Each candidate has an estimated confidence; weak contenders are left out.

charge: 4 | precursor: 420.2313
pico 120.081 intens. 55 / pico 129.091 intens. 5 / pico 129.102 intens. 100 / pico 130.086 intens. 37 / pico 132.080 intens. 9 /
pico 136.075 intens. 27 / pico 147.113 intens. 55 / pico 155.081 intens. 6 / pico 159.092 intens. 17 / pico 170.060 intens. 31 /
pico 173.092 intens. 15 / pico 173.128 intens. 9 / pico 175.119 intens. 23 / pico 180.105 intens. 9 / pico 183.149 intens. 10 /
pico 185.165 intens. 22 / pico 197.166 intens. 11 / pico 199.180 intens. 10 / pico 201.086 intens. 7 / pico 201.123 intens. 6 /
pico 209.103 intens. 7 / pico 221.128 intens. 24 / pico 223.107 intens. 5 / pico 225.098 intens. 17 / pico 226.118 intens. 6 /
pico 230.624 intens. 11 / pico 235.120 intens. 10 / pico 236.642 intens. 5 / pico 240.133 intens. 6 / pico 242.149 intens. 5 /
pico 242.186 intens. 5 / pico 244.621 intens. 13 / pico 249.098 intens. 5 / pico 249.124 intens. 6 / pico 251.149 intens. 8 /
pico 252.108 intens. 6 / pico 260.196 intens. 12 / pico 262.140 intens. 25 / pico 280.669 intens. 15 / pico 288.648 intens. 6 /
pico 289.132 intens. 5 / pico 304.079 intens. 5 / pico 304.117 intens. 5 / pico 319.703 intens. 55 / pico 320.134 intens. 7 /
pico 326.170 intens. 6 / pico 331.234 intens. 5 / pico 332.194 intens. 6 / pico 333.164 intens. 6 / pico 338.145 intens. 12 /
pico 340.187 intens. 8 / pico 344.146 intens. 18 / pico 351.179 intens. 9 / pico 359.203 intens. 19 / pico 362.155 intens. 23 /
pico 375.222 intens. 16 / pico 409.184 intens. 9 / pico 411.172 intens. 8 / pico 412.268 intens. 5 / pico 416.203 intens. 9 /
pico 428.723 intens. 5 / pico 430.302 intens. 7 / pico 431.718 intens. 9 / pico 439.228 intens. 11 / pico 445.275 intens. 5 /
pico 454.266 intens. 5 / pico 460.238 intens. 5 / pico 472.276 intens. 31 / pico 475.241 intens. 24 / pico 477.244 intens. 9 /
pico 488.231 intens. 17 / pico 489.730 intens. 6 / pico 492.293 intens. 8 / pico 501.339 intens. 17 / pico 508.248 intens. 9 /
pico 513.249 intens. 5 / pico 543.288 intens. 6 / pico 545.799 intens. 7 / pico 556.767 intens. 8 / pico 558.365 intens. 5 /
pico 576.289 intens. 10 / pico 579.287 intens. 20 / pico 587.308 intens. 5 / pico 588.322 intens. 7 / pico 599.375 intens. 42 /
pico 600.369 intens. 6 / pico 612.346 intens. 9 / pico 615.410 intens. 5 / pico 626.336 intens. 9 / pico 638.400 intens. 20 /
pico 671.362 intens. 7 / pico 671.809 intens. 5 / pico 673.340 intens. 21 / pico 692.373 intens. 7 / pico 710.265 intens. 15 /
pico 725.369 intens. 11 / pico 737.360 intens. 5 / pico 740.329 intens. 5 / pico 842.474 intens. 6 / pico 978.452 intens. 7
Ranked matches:
* SHHLITFNQKPIDK | confident, 99%
Elemental formula: C76H120N22O21
Calculated mass: 1676.8998 Da
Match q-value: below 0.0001
Neutral mass: 1676.896 Da
Residues the ladder does not order: S1-H2, T6-F7, N8-Q9
Fragment ions:
  120.081 Imm-F
  129.102 y1-18
  130.086 y1-17
  147.113 y1
  225.098 b2
  236.642 y4(2+)
  262.140 y2
  326.170 int PID
  344.146 b3-18
  362.155 b3
  375.222 y3
  454.266 y4-18
  472.276 y4
  475.241 b4
  545.799 y9(2+)
  588.322 b5
  600.369 y5
  671.362 b6-18
  842.474 y7

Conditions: The sample was obtained from Maribacter sp. MAR_2009_72. Experimental condition: strain: MAR_2009_72 (DSM 29384); material: cells; medium: HaHa_100V with 0.3 g/L casamino acids; treatment: galactose; dose: 2 g/L; time: harvest at OD600 0.25. Digestion: trypsin. The measurements used Q Exactive HF as the mass spectrometer and HCD for fragmentation.